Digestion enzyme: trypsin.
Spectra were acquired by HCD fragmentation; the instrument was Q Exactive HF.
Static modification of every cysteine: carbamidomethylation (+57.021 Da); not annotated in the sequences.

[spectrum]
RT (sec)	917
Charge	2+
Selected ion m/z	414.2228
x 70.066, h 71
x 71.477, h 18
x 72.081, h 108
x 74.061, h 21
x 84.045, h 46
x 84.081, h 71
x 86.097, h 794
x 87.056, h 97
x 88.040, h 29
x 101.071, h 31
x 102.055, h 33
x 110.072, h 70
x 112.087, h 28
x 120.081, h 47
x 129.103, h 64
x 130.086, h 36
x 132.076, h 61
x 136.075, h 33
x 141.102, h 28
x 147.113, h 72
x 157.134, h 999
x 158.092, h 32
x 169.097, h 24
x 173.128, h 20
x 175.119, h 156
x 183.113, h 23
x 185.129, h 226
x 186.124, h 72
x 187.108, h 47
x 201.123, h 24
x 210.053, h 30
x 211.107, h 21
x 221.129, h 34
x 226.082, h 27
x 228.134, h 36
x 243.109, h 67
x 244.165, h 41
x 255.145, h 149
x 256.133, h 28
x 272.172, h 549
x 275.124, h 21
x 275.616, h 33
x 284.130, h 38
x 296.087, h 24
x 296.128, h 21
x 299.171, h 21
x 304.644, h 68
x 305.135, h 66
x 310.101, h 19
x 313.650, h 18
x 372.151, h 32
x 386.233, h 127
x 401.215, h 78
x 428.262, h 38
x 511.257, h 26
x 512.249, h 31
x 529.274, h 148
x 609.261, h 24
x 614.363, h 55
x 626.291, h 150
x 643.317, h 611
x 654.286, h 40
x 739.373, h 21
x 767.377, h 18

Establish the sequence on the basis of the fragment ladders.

Converting the precursor at m/z 414.2228 (2+) to neutral mass gives 826.431 Da.

y series | from C-terminus | start H2O + H+ (19.018):
y1 175.119: +156.101 = R
y2 272.172: +97.053 = P
y3 401.215: +129.043 = E
y4 529.274: +128.059 = Q
y5 643.317: +114.043 = N
From the last y ion to the whole peptide (MH+): 184.12 = a gap (could be A + L/I, in either order)

b series, N-terminal end first, starting from the mass of a proton (1.007):
b2 185.129: +184.122 = a gap (could be A + L/I, in either order)
b3 299.171: +114.042 = N

Combined: {184.122}NQEPR. These steps give only the mass of each gap.

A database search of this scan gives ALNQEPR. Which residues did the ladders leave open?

AL accounts for the 184.122 gap (calc. 184.121).
Total: 826.430 Da calculated, 826.431 Da from the precursor.

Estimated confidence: very high
Ion assignments: Imm-P (70.07) | Imm-E-H2O (84.05) | Imm-L/I (86.10) | Imm-N (87.06) | Imm-Q (101.07) | Imm-E (102.06) | Imm-R-NH3 (112.09) | a2 (157.13) | y1-NH3 (158.09) | y1 (175.12) | b2 (185.13) | int. LN (228.13) | int. NQ (243.11) | y2-NH3 (255.15) | y4-H2O++ (256.13) | y2 (272.17) | b3 (299.17) | y5-NH3++ (313.65) | int. NQE (372.15) | y3 (401.22) | y4-NH3 (512.25) | y4 (529.27) | y5-NH3 (626.29) | y5 (643.32) | y6-NH3 (739.37)